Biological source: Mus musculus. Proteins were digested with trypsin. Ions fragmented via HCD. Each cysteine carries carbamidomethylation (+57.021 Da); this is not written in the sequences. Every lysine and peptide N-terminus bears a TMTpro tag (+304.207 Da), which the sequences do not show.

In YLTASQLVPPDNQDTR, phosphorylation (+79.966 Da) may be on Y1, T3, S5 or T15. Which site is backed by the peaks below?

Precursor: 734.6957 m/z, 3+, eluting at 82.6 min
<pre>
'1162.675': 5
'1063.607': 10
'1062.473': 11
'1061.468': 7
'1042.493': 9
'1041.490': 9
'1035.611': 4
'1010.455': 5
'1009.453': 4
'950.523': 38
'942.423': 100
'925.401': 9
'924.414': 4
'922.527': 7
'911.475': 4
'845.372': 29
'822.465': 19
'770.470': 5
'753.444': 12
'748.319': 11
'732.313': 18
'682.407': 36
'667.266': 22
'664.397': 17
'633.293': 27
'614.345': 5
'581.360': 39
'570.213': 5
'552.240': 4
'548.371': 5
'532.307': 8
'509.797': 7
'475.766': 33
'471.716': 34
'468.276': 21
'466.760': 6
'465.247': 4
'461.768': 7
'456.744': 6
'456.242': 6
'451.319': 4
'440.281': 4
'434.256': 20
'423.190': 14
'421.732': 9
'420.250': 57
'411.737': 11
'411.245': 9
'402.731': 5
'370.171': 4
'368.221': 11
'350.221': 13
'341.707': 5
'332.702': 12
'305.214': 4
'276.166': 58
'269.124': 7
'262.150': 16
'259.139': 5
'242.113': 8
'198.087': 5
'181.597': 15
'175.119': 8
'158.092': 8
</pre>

The modification sits at S5, so the peptide is YLTAS[+79.9663]QLVPPDNQDTR. The modification must be on S5, not on T3, to fit b_3+ at 682.407 and b_4+ at 753.444. ion(s): b_1+ at 468.276, b_2+ at 581.360 and b_3+ at 682.407 | fits: S5 | does not fit: Y1. S5 fits y_2+ at 276.166, y_8++ at 471.716 and y_8+ at 942.423; the alternative, T15, fails to.

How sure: 99%
Fragment annotation: 158.09: y_1-NH3+ | 175.12: y_1+ | 259.14: y_2-NH3+ | 276.17: y_2+ | 305.21: cleaved tag | 423.19: y_7++ | 440.28: a_1+ | 468.28: b_1+ | 471.72: y_8++ | 552.24: internal PPDNQ | 570.21: internal PDNQD | 581.36: b_2+ | 633.29: y_5+ | 664.40: b_3-H2O+ | 667.27: internal PPDNQD | 682.41: b_3+ | 748.32: y_6+ | 753.44: b_4+ | 822.47: b_5-H3PO4+ | 845.37: y_7+ | 924.41: y_8-H2O+ | 925.40: y_8-NH3+ | 942.42: y_8+ | 950.52: b_6-H3PO4+ | 1041.49: y_9+ | 1042.49: y_9+ M+1 | 1063.61: b_7-H3PO4+ | 1162.68: b_8-H3PO4+